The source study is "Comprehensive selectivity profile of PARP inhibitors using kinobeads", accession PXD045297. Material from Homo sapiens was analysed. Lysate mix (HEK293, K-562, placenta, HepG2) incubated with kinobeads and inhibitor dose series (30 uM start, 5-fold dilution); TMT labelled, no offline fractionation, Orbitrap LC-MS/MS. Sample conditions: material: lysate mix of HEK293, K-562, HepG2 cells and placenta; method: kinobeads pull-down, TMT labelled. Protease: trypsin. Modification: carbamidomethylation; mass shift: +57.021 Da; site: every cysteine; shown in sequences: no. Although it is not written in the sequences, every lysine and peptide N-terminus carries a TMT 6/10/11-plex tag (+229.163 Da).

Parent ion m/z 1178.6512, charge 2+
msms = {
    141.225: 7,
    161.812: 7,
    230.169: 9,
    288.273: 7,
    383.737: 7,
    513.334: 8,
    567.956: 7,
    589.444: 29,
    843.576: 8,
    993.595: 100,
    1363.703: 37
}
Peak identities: 513.334 = y(2); 1363.703 = y(12); 993.595 = b(5); 230.169 = tag ion
Proposed peptide: KSSMTLGAGGSSPSHKH
How sure: 60%
Alternative assignments: something else (40%)
Neutral mass: 2355.288 Da